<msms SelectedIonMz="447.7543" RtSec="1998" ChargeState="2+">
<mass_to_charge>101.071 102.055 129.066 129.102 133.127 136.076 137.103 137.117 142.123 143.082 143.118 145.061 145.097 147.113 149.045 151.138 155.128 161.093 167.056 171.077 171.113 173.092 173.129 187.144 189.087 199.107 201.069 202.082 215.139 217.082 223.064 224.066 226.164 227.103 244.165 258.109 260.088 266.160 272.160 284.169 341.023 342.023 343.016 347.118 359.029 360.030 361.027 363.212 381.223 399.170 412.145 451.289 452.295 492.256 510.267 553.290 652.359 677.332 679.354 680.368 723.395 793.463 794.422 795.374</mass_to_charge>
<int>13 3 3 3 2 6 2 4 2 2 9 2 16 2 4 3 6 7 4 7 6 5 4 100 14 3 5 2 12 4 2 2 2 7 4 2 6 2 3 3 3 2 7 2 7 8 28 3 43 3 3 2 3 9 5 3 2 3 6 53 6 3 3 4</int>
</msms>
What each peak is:
* 187.14 = a2
* 680.37 = y6
* 381.22 = y3
* 215.14 = b2
* 492.26 = y4-18
* 143.12 = int. LG-28
* 227.10 = int. EP
* 171.11 = int. LG
* 155.13 = y1
* 510.27 = y4
* 244.17 = a3
* 137.12 = y1-18
* 102.06 = imm. E
* 363.21 = y3-18
* 793.46 = y7
* 272.16 = b3
* 284.17 = y2
* 199.11 = int. EP-28
* 266.16 = y2-18
Putative peptide: TLGIEPEK[+8.0142]
Est. probability: 99%
Molecular formula: C33[13C]6H67N7[15N]2O14; Calculated mass: 893.4949 Da; Cleavages seen: 7 of 7; Taxon: Homo sapiens; Precursor neutral mass: 893.494 Da; Order taken from the database: none

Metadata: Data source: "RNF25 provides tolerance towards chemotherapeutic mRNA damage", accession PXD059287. Source species: Homo sapiens. The peptides result from digestion with trypsin. Spectra were acquired by HCD fragmentation; the instrument was Q Exactive Plus.